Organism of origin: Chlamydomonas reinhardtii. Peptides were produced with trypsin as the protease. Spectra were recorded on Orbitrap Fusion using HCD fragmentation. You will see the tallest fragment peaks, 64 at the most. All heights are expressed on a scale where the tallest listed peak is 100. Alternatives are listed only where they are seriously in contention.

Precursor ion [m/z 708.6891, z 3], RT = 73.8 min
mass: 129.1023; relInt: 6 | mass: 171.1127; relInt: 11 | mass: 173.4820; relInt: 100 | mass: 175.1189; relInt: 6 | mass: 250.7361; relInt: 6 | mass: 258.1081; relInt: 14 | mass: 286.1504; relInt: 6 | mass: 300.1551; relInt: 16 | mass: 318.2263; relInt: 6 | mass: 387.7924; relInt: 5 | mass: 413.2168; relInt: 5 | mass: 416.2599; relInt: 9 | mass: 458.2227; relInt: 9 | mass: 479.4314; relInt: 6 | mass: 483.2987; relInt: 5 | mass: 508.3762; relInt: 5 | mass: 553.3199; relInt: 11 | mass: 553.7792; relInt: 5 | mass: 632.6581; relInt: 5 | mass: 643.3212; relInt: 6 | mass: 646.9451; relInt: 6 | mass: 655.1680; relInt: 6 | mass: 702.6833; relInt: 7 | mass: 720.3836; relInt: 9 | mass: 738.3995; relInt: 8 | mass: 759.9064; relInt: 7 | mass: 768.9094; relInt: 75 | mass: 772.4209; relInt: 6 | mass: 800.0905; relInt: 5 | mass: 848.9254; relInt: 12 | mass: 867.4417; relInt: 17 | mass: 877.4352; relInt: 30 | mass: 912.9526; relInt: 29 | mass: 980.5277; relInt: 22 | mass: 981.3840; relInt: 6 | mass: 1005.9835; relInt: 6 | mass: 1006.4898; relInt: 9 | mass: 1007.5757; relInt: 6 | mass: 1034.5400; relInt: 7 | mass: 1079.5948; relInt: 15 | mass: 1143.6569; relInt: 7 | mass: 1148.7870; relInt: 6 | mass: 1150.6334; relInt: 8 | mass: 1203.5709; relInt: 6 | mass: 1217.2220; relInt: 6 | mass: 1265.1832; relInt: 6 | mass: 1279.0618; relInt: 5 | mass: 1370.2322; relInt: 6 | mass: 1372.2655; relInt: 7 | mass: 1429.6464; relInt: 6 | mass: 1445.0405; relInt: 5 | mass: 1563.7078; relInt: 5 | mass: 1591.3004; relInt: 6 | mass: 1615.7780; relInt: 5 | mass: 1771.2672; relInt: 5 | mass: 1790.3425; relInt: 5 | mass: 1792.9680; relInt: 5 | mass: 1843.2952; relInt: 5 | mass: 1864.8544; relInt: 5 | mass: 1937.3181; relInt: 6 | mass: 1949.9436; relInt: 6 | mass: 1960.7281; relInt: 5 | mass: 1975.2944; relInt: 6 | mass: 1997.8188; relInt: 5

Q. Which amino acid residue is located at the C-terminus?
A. Arginine, written R.

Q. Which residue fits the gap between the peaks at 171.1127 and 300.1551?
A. The interval measures 129.0424 and matches glutamate (E), residue mass 129.0426.

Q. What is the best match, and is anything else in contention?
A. IGEAGC(+57.02)PSTTAVLENAHGLAR (confidence 99%)

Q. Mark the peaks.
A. {"y15++": 768.9094, "y17++": 877.4352, "y18++": 912.9526, "y9": 980.5277, "y8": 867.4417, "b3": 300.1551, "y10": 1079.5948, "int. GEA": 258.1081, "y16++": 848.9254, "b2": 171.1127, "y5": 553.3199, "y14++": 720.3836, "int. PSTTA": 458.2227, "y20++ isotope": 1006.4898, "y4": 416.2599, "y11": 1150.6334, "y7": 738.3995, "y15-H2O++": 759.9064, "prec-H2O+++": 702.6833, "b20": 1949.9436, "y20++": 1005.9835, "y1": 175.1189}